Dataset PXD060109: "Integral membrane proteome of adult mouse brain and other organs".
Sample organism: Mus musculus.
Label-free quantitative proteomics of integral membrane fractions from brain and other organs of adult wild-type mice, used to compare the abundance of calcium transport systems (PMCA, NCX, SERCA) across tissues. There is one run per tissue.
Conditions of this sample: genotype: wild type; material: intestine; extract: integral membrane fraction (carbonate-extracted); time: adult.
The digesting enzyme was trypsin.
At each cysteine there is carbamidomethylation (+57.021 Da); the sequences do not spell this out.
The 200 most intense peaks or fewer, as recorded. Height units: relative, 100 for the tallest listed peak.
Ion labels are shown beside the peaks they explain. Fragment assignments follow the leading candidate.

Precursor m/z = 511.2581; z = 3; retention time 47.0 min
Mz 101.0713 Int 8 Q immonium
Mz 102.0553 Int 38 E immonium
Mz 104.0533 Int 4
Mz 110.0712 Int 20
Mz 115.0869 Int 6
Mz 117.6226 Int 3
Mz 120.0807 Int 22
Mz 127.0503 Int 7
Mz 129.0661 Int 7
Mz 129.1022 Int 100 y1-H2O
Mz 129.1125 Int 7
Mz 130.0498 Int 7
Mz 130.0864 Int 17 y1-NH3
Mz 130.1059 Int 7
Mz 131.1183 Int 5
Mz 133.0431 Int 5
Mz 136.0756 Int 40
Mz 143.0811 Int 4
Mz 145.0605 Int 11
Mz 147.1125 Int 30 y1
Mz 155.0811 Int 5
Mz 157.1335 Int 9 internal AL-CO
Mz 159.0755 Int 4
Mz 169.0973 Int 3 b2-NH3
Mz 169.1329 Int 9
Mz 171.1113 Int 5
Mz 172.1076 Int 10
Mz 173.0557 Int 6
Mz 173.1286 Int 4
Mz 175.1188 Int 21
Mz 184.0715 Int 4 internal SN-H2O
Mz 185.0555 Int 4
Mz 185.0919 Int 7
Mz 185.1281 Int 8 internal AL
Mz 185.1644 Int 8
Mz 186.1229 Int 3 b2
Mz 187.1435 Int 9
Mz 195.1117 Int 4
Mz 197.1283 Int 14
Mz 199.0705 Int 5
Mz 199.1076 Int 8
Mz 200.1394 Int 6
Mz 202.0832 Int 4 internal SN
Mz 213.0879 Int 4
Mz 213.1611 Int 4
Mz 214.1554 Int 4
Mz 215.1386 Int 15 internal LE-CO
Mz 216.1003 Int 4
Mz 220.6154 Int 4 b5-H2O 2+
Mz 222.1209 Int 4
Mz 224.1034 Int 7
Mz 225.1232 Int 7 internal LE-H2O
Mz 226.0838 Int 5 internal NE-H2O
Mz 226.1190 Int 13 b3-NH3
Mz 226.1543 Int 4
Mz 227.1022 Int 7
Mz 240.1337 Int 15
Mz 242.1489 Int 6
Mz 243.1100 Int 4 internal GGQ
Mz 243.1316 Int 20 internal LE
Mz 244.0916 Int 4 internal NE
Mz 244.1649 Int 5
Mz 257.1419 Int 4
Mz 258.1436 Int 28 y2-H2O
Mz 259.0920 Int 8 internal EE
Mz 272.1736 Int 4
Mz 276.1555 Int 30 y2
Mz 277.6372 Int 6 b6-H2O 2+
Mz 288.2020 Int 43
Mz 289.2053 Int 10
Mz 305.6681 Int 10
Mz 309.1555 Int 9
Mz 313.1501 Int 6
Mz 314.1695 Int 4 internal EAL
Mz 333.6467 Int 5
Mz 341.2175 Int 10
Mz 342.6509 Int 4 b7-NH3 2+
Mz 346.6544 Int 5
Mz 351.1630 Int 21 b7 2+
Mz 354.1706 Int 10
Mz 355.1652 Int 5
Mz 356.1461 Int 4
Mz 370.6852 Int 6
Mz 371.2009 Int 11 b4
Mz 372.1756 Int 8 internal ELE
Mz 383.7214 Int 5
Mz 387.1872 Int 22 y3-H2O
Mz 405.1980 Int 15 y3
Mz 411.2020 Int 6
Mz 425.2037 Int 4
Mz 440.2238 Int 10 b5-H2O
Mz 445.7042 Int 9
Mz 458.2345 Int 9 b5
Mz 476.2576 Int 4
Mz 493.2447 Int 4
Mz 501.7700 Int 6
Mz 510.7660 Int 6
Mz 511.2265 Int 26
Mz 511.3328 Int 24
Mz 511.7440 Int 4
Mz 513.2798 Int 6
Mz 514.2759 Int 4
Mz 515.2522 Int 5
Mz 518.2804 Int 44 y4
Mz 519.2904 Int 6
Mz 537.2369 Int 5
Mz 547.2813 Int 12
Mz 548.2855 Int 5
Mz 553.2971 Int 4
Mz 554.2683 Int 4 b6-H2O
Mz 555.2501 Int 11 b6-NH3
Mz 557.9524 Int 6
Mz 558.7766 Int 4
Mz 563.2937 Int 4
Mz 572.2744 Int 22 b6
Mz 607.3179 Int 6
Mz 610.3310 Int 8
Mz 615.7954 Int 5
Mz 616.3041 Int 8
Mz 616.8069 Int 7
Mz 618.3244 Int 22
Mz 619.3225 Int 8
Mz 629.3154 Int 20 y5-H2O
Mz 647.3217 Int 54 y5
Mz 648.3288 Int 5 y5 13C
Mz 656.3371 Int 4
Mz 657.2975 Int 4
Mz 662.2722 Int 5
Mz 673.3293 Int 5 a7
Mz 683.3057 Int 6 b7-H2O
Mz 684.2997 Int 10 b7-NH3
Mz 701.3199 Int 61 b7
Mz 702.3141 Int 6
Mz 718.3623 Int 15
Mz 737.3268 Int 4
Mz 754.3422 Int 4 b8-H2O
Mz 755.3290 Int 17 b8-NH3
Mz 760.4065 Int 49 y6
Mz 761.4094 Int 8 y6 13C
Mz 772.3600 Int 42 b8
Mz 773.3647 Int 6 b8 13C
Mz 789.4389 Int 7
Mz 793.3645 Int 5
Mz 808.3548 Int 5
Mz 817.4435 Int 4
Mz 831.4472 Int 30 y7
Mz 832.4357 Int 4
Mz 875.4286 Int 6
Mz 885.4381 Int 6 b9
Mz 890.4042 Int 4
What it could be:
#1 KGGQSNEALELEEK (secure)
PTMs: none | Chemical formula: C63H106N18O26 | Calculated mass: 1530.7526 Da | Precursor mass error: -0.1 ppm | Explained intensity: 53% | Cleavages seen: 11 of 13 | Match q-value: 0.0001 | Protein match: Small integral membrane protein 24 (Smim24, Q0VG18) | Position in protein: 94-107 | Protein's organism: Mus musculus | Precursor neutral mass: 1530.752 Da | Order taken from the database: K1-G2, G3-Q4